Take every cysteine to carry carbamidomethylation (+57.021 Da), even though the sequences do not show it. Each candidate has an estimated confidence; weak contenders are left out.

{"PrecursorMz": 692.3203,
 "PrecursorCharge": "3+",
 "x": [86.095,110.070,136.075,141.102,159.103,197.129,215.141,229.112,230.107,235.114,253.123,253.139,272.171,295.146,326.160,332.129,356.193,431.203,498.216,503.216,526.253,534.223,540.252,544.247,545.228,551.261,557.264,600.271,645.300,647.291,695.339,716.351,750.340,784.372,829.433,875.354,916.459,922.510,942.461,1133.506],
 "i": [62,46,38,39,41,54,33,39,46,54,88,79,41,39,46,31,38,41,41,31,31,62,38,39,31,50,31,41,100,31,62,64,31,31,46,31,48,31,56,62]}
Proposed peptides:
  IWDMTPVVGCSLATGFSPH 90%
PTMs: only the fixed ones
Molecular formula: C93H139N23O27S2
Monoisotopic mass: 2073.9652 Da
Error: -12.6 ppm
Explained intensity: 32%
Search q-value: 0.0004
From protein: WD repeat and FYVE domain-containing protein 1 (WDFY1, Q8IWB7)
Protein positions: 392-410
Organism: Homo sapiens
Stretches of unproven order: I1-T5, P6-V8, G9-C10, L12-A13, G15-H19
Peak annotations:
- 86.095: imm(L/I)
- 110.070: imm(H)
- 235.114: y4-H2O²⁺
- 272.171: a2
- 544.247: y5
- 645.300: y6
- 647.291: b5
- 829.433: y8
- 916.459: y9
- 942.461: b8
- 1133.506: y11

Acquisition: The sample under study is from Homo sapiens. Conditions of this sample: strain: 201B7 induced pluripotent stem cell line (passage 32); material: cell lysate tryptic digest. Protease used: trypsin. MS/MS acquired on TripleTOF 5600.